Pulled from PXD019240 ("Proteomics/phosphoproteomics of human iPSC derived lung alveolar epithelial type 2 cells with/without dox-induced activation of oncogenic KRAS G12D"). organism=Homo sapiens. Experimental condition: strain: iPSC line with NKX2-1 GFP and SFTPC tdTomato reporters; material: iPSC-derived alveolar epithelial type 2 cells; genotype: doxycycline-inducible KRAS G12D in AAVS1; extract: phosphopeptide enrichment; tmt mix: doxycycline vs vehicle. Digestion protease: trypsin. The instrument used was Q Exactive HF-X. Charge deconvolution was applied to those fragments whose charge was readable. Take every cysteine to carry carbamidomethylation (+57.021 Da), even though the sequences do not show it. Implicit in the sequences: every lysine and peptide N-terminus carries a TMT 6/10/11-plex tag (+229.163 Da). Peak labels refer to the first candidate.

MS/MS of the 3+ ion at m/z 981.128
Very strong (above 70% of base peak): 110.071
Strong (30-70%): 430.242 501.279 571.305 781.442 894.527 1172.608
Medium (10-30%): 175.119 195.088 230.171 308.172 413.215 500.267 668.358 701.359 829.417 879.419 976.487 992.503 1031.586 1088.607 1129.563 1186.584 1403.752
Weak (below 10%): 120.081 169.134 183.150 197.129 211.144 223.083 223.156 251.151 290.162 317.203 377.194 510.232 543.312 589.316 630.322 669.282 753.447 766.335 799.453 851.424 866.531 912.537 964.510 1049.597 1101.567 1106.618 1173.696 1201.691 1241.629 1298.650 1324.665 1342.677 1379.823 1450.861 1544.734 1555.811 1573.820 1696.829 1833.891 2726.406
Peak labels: y1+ +R (175.119); y4+ +PSA (430.242); y5+ +A (501.279); y6+ +E (630.322); y7+ +A (701.359); y8+ +Q (829.417); y9+ +F (976.487); y11+ +PV (1172.608); b1+ +S (317.203); b4+ +NS(+79.97)A (669.282); b5+ +P (766.335); b6+ +L (879.419); b7+ +I (992.503); b8+ +H (1129.563); b9+ +G (1186.584); y4-NH3+ (413.215); y12-H3PO4+ (1241.629); y13-H3PO4+ (1342.677); y15-H3PO4+ (1544.734); b3-H3PO4+ (500.267); b4-H3PO4+ (571.305); b5-H3PO4+ (668.358); b6-H3PO4+ (781.442); b7-H3PO4+ (894.527); b8-H3PO4+ (1031.586); b9-H3PO4+ (1088.607); b10-H3PO4+ (1201.691); b12-H3PO4+ (1403.752); a6+ (851.424); a7+ (964.510); a8+ (1101.567); int(PV-CO) (169.134); int(PL-CO) (183.150); int(HG) (195.088); int(PV) (197.129); int(PL) (211.144); int(IH-CO) (223.156); int(IH) (251.151); int(IHG) (308.172); imm H (110.071); imm F (120.081); cleaved tag (230.171)
What it could be:
1. SNS(+79.97)APLIHGLSDTS(+79.97)PVFQAEAPSAR [95%]
Elemental formula: C118[13C]4H196N33[15N]O46P2; Organism: Homo sapiens; Neutral mass: 2940.362 Da; Residues the ladder does not order: N2-A4, L10-S14, P15-V16, P22-A24